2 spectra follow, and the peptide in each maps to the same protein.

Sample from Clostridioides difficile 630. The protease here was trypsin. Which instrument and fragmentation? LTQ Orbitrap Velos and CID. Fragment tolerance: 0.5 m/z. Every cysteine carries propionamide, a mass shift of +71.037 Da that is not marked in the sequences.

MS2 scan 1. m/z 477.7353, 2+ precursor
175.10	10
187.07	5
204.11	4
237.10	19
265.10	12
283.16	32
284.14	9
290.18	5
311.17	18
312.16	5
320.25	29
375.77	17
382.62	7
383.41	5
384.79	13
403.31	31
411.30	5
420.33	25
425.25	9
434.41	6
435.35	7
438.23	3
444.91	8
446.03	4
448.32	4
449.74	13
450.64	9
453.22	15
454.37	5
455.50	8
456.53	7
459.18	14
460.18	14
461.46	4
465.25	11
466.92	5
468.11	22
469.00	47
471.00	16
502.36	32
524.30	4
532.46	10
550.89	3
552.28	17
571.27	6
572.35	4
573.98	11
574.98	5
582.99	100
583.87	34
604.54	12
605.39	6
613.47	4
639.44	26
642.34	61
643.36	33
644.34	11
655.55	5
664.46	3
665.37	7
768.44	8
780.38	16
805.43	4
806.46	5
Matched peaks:
- 175.10: y1+ +R
- 290.18: y2+ +D
- 403.31: y3+ +L
- 502.36: y4+ +V
- 639.44: y5+ +H
- 320.25: y5++
- 768.44: y6+ +E
- 384.79: y6++
- 420.33: y7++ +A
- 187.07: b2+ +DA
- 453.22: b4+ +EH
- 552.28: b5+ +V
- 665.37: b6+ +L
- 780.38: b7+ +D
- 425.25: a4+
- 524.30: a5+
- 469.00: p-H2O++
- 454.37: b4+ M+1
Assignment: DAEHVLDR
Estimated confidence: high

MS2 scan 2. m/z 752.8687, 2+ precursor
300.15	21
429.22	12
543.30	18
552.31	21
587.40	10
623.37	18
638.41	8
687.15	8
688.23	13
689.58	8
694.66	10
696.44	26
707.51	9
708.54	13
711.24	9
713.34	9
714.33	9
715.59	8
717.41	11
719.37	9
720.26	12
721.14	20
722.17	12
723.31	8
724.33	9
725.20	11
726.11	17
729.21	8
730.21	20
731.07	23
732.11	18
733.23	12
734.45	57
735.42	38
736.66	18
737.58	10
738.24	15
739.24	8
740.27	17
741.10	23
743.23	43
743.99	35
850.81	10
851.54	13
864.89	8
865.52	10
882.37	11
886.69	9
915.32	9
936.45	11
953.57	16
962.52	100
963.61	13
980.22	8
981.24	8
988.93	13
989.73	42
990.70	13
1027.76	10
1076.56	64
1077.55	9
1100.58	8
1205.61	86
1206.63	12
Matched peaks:
- 552.31: y4+
- 865.52: y7+ +ELA
- 962.52: y8+ +P
- 1076.56: y9+ +N
- 1205.61: y10+ +E
- 696.44: y11++ +W
- 300.15: b2+ +IW
- 429.22: b3+ +E
- 543.30: b4+ +N
- 953.57: b8+
- 1100.58: b9+ +F
- 719.37: y6-NH3+
- 936.45: b8-NH3+
- 623.37: y5+ or b5-NH3+
- 963.61: y8+ M+1
- 1077.55: y9+ M+1
- 1206.63: y10+ M+1
Assignment: IWENPELAFEEK
Estimated confidence: high

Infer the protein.
Glutamate carboxypeptidase (CD630_08490, Q18A44).

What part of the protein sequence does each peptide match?
IWENPELAFEEK (23-34), DAEHVLDR (260-267).

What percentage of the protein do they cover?
20/455 residues (4%).